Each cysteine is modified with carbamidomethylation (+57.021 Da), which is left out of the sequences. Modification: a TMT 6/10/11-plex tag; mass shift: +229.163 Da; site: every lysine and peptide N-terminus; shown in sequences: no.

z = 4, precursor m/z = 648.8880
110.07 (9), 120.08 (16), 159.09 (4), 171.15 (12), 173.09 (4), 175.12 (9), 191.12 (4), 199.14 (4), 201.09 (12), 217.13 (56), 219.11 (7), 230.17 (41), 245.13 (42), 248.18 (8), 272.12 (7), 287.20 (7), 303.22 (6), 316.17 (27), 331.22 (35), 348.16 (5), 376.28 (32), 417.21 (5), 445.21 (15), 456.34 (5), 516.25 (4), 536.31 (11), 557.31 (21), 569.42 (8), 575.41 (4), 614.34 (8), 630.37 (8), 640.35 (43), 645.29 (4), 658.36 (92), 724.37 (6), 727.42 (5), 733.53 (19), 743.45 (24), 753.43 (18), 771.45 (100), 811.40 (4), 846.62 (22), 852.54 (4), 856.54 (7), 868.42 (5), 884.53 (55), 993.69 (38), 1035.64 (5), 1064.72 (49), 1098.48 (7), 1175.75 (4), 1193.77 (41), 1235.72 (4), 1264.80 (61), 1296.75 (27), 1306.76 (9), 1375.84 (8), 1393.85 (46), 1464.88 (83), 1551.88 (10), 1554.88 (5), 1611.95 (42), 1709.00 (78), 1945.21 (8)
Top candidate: TPETLLPFAEAEAFLKK, probability 99%
Elemental formula: C114[13C]12H201N22[15N]3O32; Monoisotopic mass: 2591.5183 Da; Error: +1.8 ppm; Matched intensity: 86%; Protein match: MAP7 domain-containing protein 1 (MAP7D1, Q3KQU3); Protein positions: 813-829; Protein's organism: Homo sapiens; Precursor neutral mass: 2591.523 Da; Order taken from the database: P2-E3
Matched peaks: b5 = 771.45, b4 = 658.36, y9 = 1464.88, y11 = 1709.00, y7 = 1264.80, internal PF-CO = 217.13, b6 = 884.53, y5 = 1064.72, y8 = 1393.85, b4-H2O = 640.35, y10 = 1611.95, internal PF = 245.13, y6 = 1193.77, cleaved tag = 230.17, y4 = 993.69, b1 = 331.22, y1 = 376.28, internal PFA = 316.17, a5 = 743.45, y3 = 846.62, b3 = 557.31, y2 = 733.53, b5-H2O = 753.43, F immonium = 120.08, internal PFAE = 445.21, internal AE = 201.09, a4 = 630.37, y8-H2O = 1375.84, internal AEA = 272.12, a6 = 856.54, internal FA = 219.11, a1 = 303.22, internal FAE = 348.16, y6-H2O = 1175.75, internal AE-CO = 173.09, internal PFAEA = 516.25, internal PFAEAE = 645.29, internal FA-CO = 191.12

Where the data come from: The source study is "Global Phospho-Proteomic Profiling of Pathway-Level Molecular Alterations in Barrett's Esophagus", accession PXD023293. The material is from Homo sapiens. Proteins were subjected to digestion with trypsin. The spectra were recorded on Q Exactive HF-X. Multiply charged fragments may be listed at their singly charged m/z, since the data were charge-deconvoluted.